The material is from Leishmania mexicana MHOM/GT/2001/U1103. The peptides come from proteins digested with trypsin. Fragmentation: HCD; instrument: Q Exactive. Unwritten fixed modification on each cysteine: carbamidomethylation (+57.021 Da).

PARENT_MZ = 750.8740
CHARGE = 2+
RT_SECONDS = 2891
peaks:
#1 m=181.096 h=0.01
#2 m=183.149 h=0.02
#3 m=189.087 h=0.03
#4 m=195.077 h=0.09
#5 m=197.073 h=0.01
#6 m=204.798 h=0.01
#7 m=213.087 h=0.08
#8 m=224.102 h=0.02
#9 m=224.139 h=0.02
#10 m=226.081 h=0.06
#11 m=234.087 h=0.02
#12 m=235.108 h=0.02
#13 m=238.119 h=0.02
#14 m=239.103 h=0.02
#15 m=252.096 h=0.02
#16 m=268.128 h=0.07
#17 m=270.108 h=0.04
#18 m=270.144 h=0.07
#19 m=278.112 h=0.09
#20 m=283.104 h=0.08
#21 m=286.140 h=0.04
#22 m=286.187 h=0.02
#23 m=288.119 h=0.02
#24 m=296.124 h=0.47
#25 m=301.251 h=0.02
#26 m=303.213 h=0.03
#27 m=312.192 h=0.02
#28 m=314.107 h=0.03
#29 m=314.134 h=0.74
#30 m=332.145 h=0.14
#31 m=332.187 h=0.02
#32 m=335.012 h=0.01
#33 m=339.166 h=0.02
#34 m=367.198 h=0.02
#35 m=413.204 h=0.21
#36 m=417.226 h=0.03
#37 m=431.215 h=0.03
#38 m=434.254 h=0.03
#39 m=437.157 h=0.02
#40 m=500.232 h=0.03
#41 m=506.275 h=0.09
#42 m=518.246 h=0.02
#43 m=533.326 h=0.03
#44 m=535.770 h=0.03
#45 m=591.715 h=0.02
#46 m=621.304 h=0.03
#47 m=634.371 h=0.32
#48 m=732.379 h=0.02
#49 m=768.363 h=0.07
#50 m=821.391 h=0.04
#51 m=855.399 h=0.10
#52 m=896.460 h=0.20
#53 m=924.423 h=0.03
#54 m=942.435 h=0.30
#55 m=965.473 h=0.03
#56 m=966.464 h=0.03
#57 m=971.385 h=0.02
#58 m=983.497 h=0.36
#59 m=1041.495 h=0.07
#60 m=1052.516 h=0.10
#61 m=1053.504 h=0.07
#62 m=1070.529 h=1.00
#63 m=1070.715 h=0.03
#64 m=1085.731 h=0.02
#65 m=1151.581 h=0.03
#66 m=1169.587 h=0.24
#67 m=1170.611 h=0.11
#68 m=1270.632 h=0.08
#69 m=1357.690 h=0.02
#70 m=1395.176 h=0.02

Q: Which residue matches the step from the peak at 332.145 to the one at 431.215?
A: The interval measures 99.070 and matches valine (V), residue mass 99.068.

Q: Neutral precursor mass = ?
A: Evaluating 2 × (m/z − 1.00728) gives 1499.733 Da.

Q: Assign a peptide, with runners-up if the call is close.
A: (ac)-TSTVSSFDTVMRK 0.99

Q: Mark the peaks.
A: y2 +RK at 303.213, y3 +M at 434.254, y4 +V at 533.326, y5 +T at 634.371, y7 +FD at 896.460, y8 +S at 983.497, y9 +S at 1070.529, y9^2+ at 535.770, y10 +V at 1169.587, y11 +T at 1270.632, y12 +S at 1357.690, b3 +(ac)-TST at 332.145, b4 +V at 431.215, b5 +S at 518.246, y2-NH3 at 286.187, y3-NH3 at 417.226, y6-NH3 at 732.379, y8-H2O at 965.473, y8-NH3 at 966.464, y9-H2O at 1052.516, y9-NH3 at 1053.504, y10-H2O at 1151.581, b2-H2O at 213.087, b3-H2O at 314.134, b4-H2O at 413.204, b5-H2O at 500.232, int(ST) at 189.087, int(SF) at 235.108

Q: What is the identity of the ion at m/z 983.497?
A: What appears at m/z 983.497 is y8, namely the last 8 residues (SFDTVMRK), charge 1+.

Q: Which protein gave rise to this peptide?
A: EF-hand domain-containing protein (LMXM_11_0810, E9ANM5), residues 2 to 14.

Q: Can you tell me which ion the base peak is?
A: mz=1070.529; ion=y9; description=the last 9 residues (SSFDTVMRK), charge 1+

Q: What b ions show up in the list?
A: b3, b4 and b5.